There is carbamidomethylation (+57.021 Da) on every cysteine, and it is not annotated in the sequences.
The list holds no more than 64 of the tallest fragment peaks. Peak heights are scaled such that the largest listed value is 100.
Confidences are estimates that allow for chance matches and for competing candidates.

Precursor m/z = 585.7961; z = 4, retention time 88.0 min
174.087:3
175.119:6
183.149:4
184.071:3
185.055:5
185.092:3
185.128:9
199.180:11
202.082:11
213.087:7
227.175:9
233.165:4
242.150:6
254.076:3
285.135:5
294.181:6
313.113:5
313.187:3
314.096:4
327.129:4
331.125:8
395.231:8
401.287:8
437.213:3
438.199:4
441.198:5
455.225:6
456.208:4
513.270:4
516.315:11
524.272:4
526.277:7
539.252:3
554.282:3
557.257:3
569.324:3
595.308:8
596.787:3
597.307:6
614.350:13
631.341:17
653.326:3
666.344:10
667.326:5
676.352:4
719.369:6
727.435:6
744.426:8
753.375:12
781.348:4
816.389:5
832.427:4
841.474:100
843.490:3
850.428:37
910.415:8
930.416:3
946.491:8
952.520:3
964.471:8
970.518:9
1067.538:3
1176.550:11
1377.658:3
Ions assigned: 294.181 -> y2, 395.231 -> y3, 524.272 -> y4, 595.308 -> y5, 666.344 -> y6, 753.375 -> y7, 850.428 -> y8, 964.471 -> y9, 1176.550 -> y11, 185.128 -> b2, 631.341 -> b11^2+, 313.187 -> int ALQ, 327.129 -> int NPD, 455.225 -> int PDKN, 456.208 -> int PSAAE, 526.277 -> int LQFH, 557.257 -> int PSAAET
ID: LALQFHPDKNPDNPSAAETFK
Confidence: confident, 99%
Modified residues: none
Formula: C105H158N28O33
Theoretical neutral mass: 2339.1546 Da
Precursor mass error: +0.3 ppm
Explained intensity: 31%
Bonds covered: 11 of 20
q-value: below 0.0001
Protein match: J domain-containing protein (A0A5K4FAX5)
Protein's organism: Schistosoma mansoni
Neutral mass: 2339.155 Da
Order not fixed by the main ion series: L1-A2, L3-N10, F20-K21

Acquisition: This one is from Schistosoma mansoni. Recorded for this sample: material: male posterior third (back end); time: adult, 45 days after mouse infection; sex: male. Digested with trypsin.